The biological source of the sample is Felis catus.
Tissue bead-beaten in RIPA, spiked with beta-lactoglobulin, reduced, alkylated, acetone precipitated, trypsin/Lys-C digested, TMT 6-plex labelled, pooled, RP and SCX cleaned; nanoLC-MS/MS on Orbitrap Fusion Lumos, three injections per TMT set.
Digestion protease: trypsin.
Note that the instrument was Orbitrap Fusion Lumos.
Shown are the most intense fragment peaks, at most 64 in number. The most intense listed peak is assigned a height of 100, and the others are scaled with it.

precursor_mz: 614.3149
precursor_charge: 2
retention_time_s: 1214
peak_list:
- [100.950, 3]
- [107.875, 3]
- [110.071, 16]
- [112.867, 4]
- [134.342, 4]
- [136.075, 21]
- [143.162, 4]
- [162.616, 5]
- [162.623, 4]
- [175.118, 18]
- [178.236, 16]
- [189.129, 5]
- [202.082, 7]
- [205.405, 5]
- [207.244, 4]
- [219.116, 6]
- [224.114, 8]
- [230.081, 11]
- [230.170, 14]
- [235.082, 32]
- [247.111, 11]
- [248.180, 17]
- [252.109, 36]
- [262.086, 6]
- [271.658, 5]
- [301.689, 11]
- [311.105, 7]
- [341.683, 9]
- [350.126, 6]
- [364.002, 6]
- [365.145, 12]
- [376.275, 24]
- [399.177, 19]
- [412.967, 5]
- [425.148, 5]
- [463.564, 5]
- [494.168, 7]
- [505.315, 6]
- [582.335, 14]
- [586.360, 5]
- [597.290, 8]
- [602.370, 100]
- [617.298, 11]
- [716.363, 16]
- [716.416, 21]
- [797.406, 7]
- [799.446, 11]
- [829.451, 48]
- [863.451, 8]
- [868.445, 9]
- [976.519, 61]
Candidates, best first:
1. NHFIVAQNER: almost certain
Modifications: none
Monoisotopic mass: 1226.6156 Da
Bond coverage: 6 of 9
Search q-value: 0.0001
From protein: Sulfotransferase (SULT1C4, A0ABI7VZS8)
Protein positions: 273-282
Residues whose order the peaks leave open: N1-H2, Q7-E9
Identified fragments: 175.118 y(1); 617.298 y(5); 716.363 y(6); 829.451 y(7); 976.519 y(8); 252.109 b(2); 399.177 b(3); 341.683 b(6)++; 235.082 b(2)-NH3; 224.114 a(2); 110.071 Imm-H